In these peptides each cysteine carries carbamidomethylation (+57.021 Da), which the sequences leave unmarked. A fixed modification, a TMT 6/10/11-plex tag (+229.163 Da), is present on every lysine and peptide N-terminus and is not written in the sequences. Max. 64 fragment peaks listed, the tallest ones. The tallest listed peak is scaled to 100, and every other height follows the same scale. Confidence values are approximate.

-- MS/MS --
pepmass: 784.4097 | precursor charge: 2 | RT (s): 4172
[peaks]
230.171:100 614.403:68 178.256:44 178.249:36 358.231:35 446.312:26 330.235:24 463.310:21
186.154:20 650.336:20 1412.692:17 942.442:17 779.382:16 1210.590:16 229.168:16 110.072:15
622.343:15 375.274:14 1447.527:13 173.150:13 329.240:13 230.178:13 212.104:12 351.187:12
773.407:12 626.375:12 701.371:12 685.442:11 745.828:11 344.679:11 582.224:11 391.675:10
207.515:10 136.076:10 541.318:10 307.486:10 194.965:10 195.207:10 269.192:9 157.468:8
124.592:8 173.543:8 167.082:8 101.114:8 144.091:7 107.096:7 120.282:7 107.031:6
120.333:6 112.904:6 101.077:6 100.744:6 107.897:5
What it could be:
#1 QYEEYYSK, very likely
Modified residues: only the fixed ones
Error: +4.9 ppm
Explained intensity: 33%
Bond coverage: 5 of 7
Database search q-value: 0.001
From protein: NLP/P60 protein (Dhaf_2593, B8FVB1)
Residues: 157-164
Species: Desulfitobacterium hafniense
Precursor neutral mass: 1566.805 Da
Stretches of unproven order: Y2-E3, S7-K8
Peak labels:
136.076 immonium Y
230.171 cleaved tag
330.235 a1
358.231 b1
463.310 y2
622.343 a3
626.375 y3
650.336 b3
779.382 b4
942.442 b5
1210.590 y7

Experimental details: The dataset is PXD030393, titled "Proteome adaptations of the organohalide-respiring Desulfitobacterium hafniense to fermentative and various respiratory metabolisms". Source species: Desulfitobacterium hafniense DCB-2. Recorded for this sample: strain: DCB-2; material: cells; extract: OFF-Gel peptide fraction; fraction: 02. Digestion: trypsin. Which instrument and fragmentation? Orbitrap Fusion Lumos and HCD.